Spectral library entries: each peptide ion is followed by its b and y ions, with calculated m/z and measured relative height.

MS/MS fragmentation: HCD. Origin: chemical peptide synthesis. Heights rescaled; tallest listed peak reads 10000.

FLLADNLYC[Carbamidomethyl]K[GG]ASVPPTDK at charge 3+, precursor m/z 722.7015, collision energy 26
147.113 (500) y1
261.160 (4199) b2
374.244 (900) b3
445.281 (300) b4
460.240 (800) y4
528.788 (400) y9^2
557.293 (10000) y5
560.308 (200) b5
608.803 (800) y10^2
656.361 (600) y6
674.351 (500) b6
690.335 (1000) y11^2
743.393 (1801) y7
746.877 (700) y12^2
787.435 (500) b7
803.898 (500) y13^2
805.406 (200) b13^2
814.430 (1300) y8
861.412 (1500) y14^2
896.930 (7300) y15^2
953.472 (6001) y16^2
1010.014 (600) y17^2
1056.568 (300) y9
1216.599 (600) y10
1379.662 (500) y11

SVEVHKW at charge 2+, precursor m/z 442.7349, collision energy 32
187.108 (8398) b2
205.097 (1300) y1
285.163 (500) y4^2
316.150 (1600) b3
333.192 (7798) y2
349.685 (1200) y5^2
399.219 (1899) y6^2
470.251 (7002) y3
552.278 (400) b5
569.319 (3501) y4
698.362 (10000) y5

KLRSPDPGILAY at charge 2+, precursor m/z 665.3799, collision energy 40
182.081 (4199) y1
242.186 (200) b2
253.118 (1801) y2
349.203 (600) b6^2
397.730 (300) b7^2
398.287 (500) b3
426.240 (4600) b8^2
482.782 (3601) b9^2
485.319 (500) b4
539.324 (500) b10^2
697.399 (10000) b6
851.473 (5200) b8
964.557 (2900) b9
1077.641 (200) b10

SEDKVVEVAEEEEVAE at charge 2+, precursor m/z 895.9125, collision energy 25
148.060 (3274) y1
217.082 (728) b2
219.098 (8545) y2
318.166 (2000) y3
332.109 (364) b3
447.209 (909) y4
460.204 (1455) b4
479.248 (364) b9^2
543.769 (1091) b10^2
559.272 (3091) b5
576.251 (728) y5
608.291 (1818) b11^2
658.341 (6909) b6
672.812 (3818) b12^2
705.294 (545) y6
730.362 (182) y13^2
737.333 (6182) b13^2
786.867 (1455) b14^2
787.383 (6362) b7
787.875 (545) y14^2
822.386 (728) b15^2
834.336 (545) y7
886.452 (10000) b8
905.373 (1637) y8
957.489 (4182) b9
1004.442 (364) y9
1086.531 (3455) b10
1133.484 (545) y10
1215.574 (2363) b11
1344.617 (1818) b12
1473.659 (3274) b13
1572.728 (1091) b14

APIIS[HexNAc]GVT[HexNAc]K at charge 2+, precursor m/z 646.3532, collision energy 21
169.097 (5098) b2
282.181 (9102) b3
395.265 (8999) b4
451.240 (1400) y2
562.308 (1899) y7^2
607.330 (4500) y4
610.835 (3899) y8^2
685.377 (1400) b5
897.441 (9902) y5
1010.525 (10000) y6
1123.609 (4199) y7

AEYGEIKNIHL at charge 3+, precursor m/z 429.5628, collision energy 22
201.087 (1700) b2
269.161 (200) y2
369.237 (400) y6^2
462.269 (1200) y8^2
496.288 (200) y4
543.801 (10000) y9^2
608.322 (2200) y10^2
624.383 (200) y5
737.467 (100) y6

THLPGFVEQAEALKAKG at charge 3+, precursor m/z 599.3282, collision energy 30
204.134 (1500) y2
239.114 (10000) b2
275.171 (1700) y3
294.197 (300) y6^2
327.174 (400) b6^2
352.198 (9502) b3
358.719 (300) y7^2
376.708 (700) b7^2
394.237 (700) y8^2
403.266 (2100) y4
441.229 (1300) b8^2
458.267 (500) y9^2
505.259 (1100) b9^2
506.272 (900) b5
516.350 (1300) y5
522.788 (600) y10^2
540.777 (400) b10^2
572.322 (500) y11^2
587.388 (2200) y6
605.299 (200) b11^2
653.341 (5498) b6
674.367 (700) y13^2
716.430 (3000) y7
722.893 (8599) y14^2
752.409 (3799) b7
779.435 (3101) y15^2
787.467 (3401) y8
881.452 (1700) b8
915.526 (1600) y9
1009.510 (800) b9
1044.568 (1700) y10
1143.637 (200) y11

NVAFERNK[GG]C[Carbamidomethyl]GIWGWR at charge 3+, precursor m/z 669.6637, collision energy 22
175.119 (200) y1
214.119 (2100) b2
285.156 (800) b3
418.220 (300) y3
432.224 (100) b4
537.278 (200) b8^2
588.790 (200) y8^2
604.299 (700) y4
617.293 (200) b9^2
645.812 (200) y9^2
702.346 (300) b11^2
717.368 (200) b6
723.862 (300) y10^2
774.405 (400) y6
788.383 (1000) y11^2
795.386 (200) b12^2
831.411 (100) b7
861.918 (2900) y12^2
897.436 (10000) y13^2
934.435 (400) y7
946.970 (100) y14^2

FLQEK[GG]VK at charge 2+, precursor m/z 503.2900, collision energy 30
147.113 (1300) y1
246.181 (700) y2
261.160 (2600) b2
373.214 (700) y5^2
389.218 (500) b3
429.756 (900) y6^2
488.319 (1801) y3
617.362 (4099) y4
745.420 (10000) y5
858.504 (2300) y6

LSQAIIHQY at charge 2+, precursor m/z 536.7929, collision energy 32
182.081 (2100) y1
201.123 (2300) b2
310.140 (2300) y2
329.182 (1000) b3
337.187 (1500) y5^2
400.219 (2700) b4
447.199 (10000) y3
513.303 (500) b5
560.283 (5000) y4
673.367 (3401) y5
744.404 (7002) y6
763.446 (200) b7
872.462 (1300) y7
959.495 (3999) y8